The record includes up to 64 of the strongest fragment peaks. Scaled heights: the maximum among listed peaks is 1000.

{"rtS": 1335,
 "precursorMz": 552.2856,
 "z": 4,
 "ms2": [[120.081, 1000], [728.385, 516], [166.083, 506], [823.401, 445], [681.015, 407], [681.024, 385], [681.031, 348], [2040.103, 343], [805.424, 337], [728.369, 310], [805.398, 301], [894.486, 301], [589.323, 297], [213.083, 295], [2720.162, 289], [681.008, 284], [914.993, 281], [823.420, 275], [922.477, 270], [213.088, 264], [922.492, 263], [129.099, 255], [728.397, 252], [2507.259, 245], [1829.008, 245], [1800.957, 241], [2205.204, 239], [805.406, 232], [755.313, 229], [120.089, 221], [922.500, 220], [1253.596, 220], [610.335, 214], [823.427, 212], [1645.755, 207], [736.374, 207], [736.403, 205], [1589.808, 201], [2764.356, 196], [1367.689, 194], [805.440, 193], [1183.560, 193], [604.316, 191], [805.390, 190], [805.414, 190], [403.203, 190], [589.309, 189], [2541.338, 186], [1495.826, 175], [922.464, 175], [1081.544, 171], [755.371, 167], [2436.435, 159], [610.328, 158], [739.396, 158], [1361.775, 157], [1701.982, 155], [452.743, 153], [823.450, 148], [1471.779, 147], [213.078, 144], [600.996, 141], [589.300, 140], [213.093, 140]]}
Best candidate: VNDRKDPQETAKLFSVPDF (probable, 90%)
Molecular formula: C98H152N26O32
Calculated monoisotopic mass: 2205.1066 Da
Mass error: +3.0 ppm
Intensity explained: 24%
Protein: Major vault protein (MVP, Q14764)
Residues: 549-567
Protein's organism: Homo sapiens
Precursor neutral mass: 2205.113 Da
Residues the ladder does not order: V1-D6, P7-Q8, E9-T10, A11-L13, F14-V16, P17-D18
Matched peaks:
120.081 → Imm-F
166.083 → y(1)
610.328 → b(16)+++
681.015 → b(18)+++
728.369 → b(6)
739.396 → b(13)-H2O++
914.993 → b(16)++
1183.560 → b(10)
1253.596 → y(11)
1495.826 → b(13)
1800.957 → a(16)
1829.008 → b(16)

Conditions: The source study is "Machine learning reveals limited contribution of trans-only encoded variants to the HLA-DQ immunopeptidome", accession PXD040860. The sample originates from Homo sapiens. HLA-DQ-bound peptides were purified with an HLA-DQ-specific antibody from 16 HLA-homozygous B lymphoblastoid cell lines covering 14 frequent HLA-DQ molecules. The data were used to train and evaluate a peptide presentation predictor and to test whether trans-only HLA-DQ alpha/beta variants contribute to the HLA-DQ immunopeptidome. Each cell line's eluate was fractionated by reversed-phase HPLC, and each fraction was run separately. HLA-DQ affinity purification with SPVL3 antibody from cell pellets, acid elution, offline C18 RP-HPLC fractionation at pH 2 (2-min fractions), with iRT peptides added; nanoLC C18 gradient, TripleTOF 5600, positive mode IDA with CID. Digestion protocol: none (no protease). Instrument = TripleTOF 5600.